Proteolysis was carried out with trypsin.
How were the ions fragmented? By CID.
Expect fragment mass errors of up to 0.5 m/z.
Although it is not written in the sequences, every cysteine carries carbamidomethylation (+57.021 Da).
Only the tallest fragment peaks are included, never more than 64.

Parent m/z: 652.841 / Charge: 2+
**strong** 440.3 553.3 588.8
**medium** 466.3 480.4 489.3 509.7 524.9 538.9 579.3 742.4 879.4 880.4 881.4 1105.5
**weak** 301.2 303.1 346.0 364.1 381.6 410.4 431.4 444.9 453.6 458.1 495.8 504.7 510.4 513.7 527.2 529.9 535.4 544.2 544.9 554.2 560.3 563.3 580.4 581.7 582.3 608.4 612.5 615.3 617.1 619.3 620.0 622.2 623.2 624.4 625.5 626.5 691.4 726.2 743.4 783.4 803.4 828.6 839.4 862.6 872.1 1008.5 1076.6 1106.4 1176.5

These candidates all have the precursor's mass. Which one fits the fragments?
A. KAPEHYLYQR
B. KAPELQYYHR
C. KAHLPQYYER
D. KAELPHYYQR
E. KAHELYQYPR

A; KAPEHYLYQR. Matched b and y ions stand at 16 for A, 9 for B, 4 for C, 8 for D and 11 for E.

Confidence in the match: confident, 99%
Explained peaks: {"y2": 303.1, "y3": 466.3, "y4": 579.3, "y5": 742.4, "y6": 879.4, "y6²⁺": 440.3, "y7": 1008.5, "y8": 1105.5, "y8²⁺": 553.3, "y9": 1176.5, "y9²⁺": 588.8, "b5": 563.3, "b6": 726.2, "b7": 839.4, "y4+i": 580.4, "y5+i": 743.4, "y8+i": 1106.4}